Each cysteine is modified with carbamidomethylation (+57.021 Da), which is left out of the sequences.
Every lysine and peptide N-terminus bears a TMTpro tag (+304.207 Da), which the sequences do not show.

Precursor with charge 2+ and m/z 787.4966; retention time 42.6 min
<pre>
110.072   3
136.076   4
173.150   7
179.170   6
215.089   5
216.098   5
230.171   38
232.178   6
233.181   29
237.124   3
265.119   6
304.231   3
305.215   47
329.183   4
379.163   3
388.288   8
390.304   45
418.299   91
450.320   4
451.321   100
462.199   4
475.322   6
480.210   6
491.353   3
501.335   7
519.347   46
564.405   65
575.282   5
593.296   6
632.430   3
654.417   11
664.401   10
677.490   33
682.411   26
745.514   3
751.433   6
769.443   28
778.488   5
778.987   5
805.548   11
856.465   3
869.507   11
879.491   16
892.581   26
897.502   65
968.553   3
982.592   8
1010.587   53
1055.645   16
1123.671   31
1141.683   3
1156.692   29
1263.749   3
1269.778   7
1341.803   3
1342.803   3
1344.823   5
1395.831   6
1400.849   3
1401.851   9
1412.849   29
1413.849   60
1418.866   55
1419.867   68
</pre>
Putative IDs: {"ITYSQIIK": "99%"}
Elemental formula: C61[13C]14H126N12[15N]4O19
Monoisotopic mass: 1572.9736 Da
Backbone bonds with an ion: 7 of 7
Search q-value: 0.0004
Source protein: Rab proteins geranylgeranyltransferase component A 1 (CHM, P24386)
Position in protein: 215-222
Protein's organism: Homo sapiens
Precursor neutral mass: 1572.979 Da
What each peak is: 451.321: y1; 564.405: y2; 677.490: y3; 805.548: y4; 892.581: y5; 1055.645: y6; 1156.692: y7; 418.299: b1; 519.347: b2; 682.411: b3; 769.443: b4; 897.502: b5; 1010.587: b6; 1123.671: b7; 501.335: b2-H2O; 664.401: b3-H2O; 751.433: b4-H2O; 879.491: b5-H2O; 390.304: a1; 491.353: a2; 654.417: a3; 869.507: a5; 982.592: a6; 778.488: precursor-H2O 2+; 778.987: precursor-NH3 2+; 216.098: SQ internal; 237.124: TY-CO internal; 265.119: TY internal; 329.183: SQI internal; 379.163: YSQ internal; 480.210: TYSQ internal; 136.076: imm. Y; 305.215: intact tag

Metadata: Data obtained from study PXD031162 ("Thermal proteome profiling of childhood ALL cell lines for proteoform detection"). Species sampled: Homo sapiens. Sample details: material: cells; health: childhood B cell precursor acute lymphoblastic leukemia; extract: soluble protein after heat treatment; fraction: 56. The sample was digested using trypsin. The measurements used Q Exactive HF as the mass spectrometer and HCD for fragmentation.